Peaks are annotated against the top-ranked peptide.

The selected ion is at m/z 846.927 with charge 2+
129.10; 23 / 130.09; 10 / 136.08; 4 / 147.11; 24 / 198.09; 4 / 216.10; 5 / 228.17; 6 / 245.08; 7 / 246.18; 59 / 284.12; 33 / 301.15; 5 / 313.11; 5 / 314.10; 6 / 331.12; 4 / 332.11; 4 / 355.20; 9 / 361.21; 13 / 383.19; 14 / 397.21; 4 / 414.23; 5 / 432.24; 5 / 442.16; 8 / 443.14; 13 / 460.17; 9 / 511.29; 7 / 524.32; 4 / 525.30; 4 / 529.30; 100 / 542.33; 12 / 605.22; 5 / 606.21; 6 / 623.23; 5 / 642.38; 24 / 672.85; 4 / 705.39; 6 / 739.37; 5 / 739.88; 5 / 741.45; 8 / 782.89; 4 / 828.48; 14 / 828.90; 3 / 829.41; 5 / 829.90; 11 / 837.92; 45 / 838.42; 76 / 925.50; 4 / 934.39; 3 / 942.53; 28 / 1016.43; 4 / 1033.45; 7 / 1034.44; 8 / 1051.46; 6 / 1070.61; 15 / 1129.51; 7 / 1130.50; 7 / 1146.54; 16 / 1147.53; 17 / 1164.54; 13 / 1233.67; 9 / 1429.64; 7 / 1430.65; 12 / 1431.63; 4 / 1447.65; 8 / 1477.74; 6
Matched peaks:
- 147.11: y1+
- 246.18: y2+
- 361.21: y3+
- 432.24: y4+
- 529.30: y5+
- 642.38: y6+
- 741.45: y7+
- 828.48: y8+
- 942.53: y9+
- 1070.61: y10+
- 1233.67: y11+
- 1477.74: y13+
- 739.37: y13++
- 782.89: y14++
- 216.10: b2+
- 331.12: b3+
- 460.17: b4+
- 623.23: b5+
- 1051.46: b9+
- 1164.54: b10+
- 1447.65: b13+
- 129.10: y1-H2O+
- 130.09: y1-NH3+
- 228.17: y2-H2O+
- 414.23: y4-H2O+
- 511.29: y5-H2O+
- 925.50: y9-NH3+
- 672.85: y12-H2O++
- 198.09: b2-H2O+
- 313.11: b3-H2O+
- 314.10: b3-NH3+
- 442.16: b4-H2O+
- 443.14: b4-NH3+
- 605.22: b5-H2O+
- 606.21: b5-NH3+
- 934.39: b8-H2O+
- 1033.45: b9-H2O+
- 1034.44: b9-NH3+
- 1146.54: b10-H2O+
- 1147.53: b10-NH3+
- 1429.64: b13-H2O+
- 1430.65: b13-NH3+
- 837.92: p-H2O++
- 838.42: p-NH3++
- 245.08: internal DE
- 284.12: internal PAD
- 301.15: internal NSV
- 332.11: internal SDE
- 383.19: internal PADV
- 397.21: internal LPAD
- 136.08: Imm-Y
Likeliest peptide: QSDEYKNSVLPADVK
Estimated probability: 0.99
Other possibilities: none found
Modifications: none | Molecular formula: C73H117N19O27 | Share of listed intensity explained: 90% | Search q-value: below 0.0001 | Source protein: Transketolase (BATR1942_06975, A0ABM5LWU4) | Species: Bacillus atrophaeus | Measured neutral mass: 1691.839 Da | Order not shown by the fragments: none

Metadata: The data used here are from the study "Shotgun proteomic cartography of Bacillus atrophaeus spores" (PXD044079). Material from Bacillus atrophaeus ATCC 9372 was analysed. Conditions of this sample: strain: ATCC 9372; material: spores; extract: SDS-PAGE single band, trypsin digest. The digesting enzyme was trypsin. MS used: Q Exactive HF.